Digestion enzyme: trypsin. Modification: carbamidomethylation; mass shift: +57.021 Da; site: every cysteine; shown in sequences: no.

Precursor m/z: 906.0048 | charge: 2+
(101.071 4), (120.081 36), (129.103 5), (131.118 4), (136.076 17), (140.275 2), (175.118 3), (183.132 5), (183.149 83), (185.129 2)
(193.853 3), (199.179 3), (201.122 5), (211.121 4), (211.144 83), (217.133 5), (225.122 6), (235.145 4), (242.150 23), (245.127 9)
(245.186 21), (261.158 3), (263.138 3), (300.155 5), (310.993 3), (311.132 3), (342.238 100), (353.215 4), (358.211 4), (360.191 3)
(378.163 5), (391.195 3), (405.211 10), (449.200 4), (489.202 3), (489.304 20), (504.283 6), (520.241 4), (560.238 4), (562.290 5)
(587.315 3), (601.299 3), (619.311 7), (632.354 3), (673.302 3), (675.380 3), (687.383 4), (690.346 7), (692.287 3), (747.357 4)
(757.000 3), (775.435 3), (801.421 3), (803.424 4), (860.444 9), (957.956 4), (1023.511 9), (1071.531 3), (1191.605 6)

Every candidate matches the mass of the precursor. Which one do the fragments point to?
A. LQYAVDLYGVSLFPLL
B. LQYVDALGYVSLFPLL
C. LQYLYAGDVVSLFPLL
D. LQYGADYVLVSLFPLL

B: LQYVDALGYVSLFPLL.

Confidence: secure, 99%
Ion assignments: Imm-Q 101.071, Imm-F 120.081, Imm-Y 136.076, internal PL-CO 183.149, internal AL 185.129, internal SL 201.122, internal PL 211.144, internal FP-CO 217.133, b(2)-NH3 225.122, internal YV-CO 235.145, b(2) 242.150, internal FP 245.127, y(2) 245.186, internal LF 261.158, internal YV 263.138, internal DAL 300.155, y(3) 342.238, internal LFP 358.211, internal YVD 378.163, internal QYV 391.195, b(3) 405.211, internal YVDA 449.200, y(4) 489.304, b(4) 504.283, b(5)-H2O 601.299, b(5) 619.311, b(6) 690.346, a(7) 775.435, b(7) 803.424, b(8) 860.444, b(9) 1023.511, b(11)-H2O 1191.605